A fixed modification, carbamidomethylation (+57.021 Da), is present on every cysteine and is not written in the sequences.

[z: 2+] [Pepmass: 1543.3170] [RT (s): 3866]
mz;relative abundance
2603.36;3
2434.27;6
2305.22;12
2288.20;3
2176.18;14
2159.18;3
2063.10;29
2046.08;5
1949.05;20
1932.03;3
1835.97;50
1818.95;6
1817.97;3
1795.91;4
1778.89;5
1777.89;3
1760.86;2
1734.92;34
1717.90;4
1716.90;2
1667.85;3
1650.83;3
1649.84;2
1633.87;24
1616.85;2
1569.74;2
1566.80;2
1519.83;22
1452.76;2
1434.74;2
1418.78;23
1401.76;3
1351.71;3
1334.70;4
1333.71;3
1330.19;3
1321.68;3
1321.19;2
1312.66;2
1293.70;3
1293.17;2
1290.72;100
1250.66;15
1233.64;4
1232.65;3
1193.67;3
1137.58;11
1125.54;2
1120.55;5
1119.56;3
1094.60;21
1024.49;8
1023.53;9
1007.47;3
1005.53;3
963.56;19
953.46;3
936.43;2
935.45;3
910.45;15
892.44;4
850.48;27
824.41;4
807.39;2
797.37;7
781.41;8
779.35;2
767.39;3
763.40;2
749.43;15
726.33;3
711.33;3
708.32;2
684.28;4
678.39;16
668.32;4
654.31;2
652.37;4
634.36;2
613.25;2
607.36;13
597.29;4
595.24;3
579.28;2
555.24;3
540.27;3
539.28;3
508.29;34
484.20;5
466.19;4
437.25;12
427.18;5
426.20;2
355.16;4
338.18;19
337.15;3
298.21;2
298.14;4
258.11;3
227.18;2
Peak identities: {"b2": 227.18, "AEG internal": 258.11, "PAE internal": 298.14, "b3": 298.21, "y2": 338.18, "AEGP internal": 355.16, "PAEE internal": 427.18, "y3": 437.25, "y4": 508.29, "PAEEL internal": 540.27, "y5": 607.36, "b7-H2O": 634.36, "b7": 652.37, "PAEELN internal": 654.31, "y6": 678.39, "y7": 749.43, "b8-H2O": 763.40, "b8": 781.41, "y8": 850.48, "b9-H2O": 892.44, "b9": 910.45, "y9": 963.56, "b10-H2O": 1005.53, "b10": 1023.53, "y10": 1094.60, "b11-H2O": 1119.56, "b11-NH3": 1120.55, "b11": 1137.58, "y11": 1193.67, "b12-H2O": 1232.65, "b12-NH3": 1233.64, "b12": 1250.66, "y12": 1290.72, "y24-NH3²⁺": 1293.17, "y25-H2O²⁺": 1321.19, "y25-NH3²⁺": 1321.68, "y25²⁺": 1330.19, "b13-H2O": 1333.71, "b13-NH3": 1334.70, "b13": 1351.71, "y13-NH3": 1401.76, "y13": 1418.78, "b14-H2O": 1434.74, "b14": 1452.76, "y14": 1519.83, "b15": 1566.80, "y15-NH3": 1616.85, "y15": 1633.87, "b16-H2O": 1649.84, "b16-NH3": 1650.83, "b16": 1667.85, "y16-H2O": 1716.90, "y16-NH3": 1717.90, "y16": 1734.92, "b17-H2O": 1777.89, "b17-NH3": 1778.89, "b17": 1795.91, "y17-H2O": 1817.97, "y17-NH3": 1818.95, "y17": 1835.97, "y18-NH3": 1932.03, "y18": 1949.05, "y19-NH3": 2046.08, "y19": 2063.10, "y20": 2176.18, "y21-NH3": 2288.20, "y21": 2305.22, "y22": 2434.27}
Matches:
- LIAEGPAEELNLTTNTQPVMLTAAVAVYR (secure, 99%)
Mass error: +0.9 ppm
Share of listed intensity explained: 87%
Cleavages seen: 24 of 28
Neutral mass: 3084.619 Da
Residues whose order the peaks leave open: G5-A7, Y28-R29

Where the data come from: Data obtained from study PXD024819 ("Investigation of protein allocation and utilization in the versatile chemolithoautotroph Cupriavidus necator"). Species: Cupriavidus necator H16. Experimental condition: strain: H16 (DSM 428); genome: GCA_000009285.2; material: whole cells; setting: chemostat steady state; medium: minimal medium, ammonium limitation (fructose carbon source); dilution rate: 0.20 per hour. Protease: trypsin. Which instrument and fragmentation? Q Exactive HF and HCD.